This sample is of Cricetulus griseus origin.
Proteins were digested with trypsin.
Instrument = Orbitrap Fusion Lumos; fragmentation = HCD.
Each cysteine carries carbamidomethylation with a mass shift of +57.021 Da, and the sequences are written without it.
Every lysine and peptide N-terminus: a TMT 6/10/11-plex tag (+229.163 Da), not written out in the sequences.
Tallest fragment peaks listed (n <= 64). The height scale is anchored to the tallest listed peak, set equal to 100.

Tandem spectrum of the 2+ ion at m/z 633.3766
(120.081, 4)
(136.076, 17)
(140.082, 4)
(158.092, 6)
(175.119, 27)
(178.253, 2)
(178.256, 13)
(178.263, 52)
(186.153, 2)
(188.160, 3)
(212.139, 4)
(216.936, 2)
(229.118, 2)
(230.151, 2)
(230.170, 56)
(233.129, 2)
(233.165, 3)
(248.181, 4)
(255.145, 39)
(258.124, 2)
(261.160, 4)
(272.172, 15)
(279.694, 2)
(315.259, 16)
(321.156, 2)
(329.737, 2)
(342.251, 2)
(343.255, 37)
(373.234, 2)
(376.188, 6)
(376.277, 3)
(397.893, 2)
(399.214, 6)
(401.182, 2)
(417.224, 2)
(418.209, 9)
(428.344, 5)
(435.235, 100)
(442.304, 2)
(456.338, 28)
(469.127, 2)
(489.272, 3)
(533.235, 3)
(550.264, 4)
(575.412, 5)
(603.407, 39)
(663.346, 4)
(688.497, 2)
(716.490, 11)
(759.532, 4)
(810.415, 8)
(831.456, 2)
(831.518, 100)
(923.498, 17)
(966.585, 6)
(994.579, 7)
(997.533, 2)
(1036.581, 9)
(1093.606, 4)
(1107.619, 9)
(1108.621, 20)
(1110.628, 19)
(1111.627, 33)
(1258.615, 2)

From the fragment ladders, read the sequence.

The precursor ion at m/z 633.3766 carries charge 2+, so its neutral mass is 1264.739 Da.

Reading the y ions from the C-terminus, with water plus a proton (19.018) as the start:
y1 175.119: +156.101 = R
y2 272.172: +97.053 = P
y3 435.235: +163.063 = Y
y4 550.264: +115.029 = D
y5 663.346: +113.082 = L/I
y6 810.415: +147.069 = F
y7 923.498: +113.083 = L/I
Remainder from the last y ion to MH+: 342.25 = L/I with the terminal +229.16

b fragments, read from the N-terminus, starting with one proton (1.007):
b1 343.255: +342.248 = L/I with the terminal +229.16
b2 456.338: +113.083 = L/I
b3 603.407: +147.069 = F
b4 716.490: +113.083 = L/I
b5 831.518: +115.028 = D
b6 994.579: +163.061 = Y
Delta mass, final b ion to full peptide (MH+ minus water): 253.16 = a mass that would fit P + R

LLFLDYPR matches; calculated mass 1264.738 Da. Note that the steps do not separate L from I.

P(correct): 99%
Fragment matches: 175.119 (y1+); 272.172 (y2+); 435.235 (y3+); 550.264 (y4+); 663.346 (y5+); 810.415 (y6+); 923.498 (y7+); 343.255 (b1+); 456.338 (b2+); 603.407 (b3+); 716.490 (b4+); 831.518 (b5+); 994.579 (b6+); 158.092 (y1-NH3+); 255.145 (y2-NH3+); 417.224 (y3-H2O+); 418.209 (y3-NH3+); 533.235 (y4-NH3+); 315.259 (a1+); 428.344 (a2+); 575.412 (a3+); 688.497 (a4+); 966.585 (a6+); 229.118 (internal LD); 233.165 (internal LF-CO); 261.160 (internal LF); 376.188 (internal FLD); 489.272 (internal LFLD); 120.081 (immonium F); 136.076 (immonium Y); 230.170 (intact tag)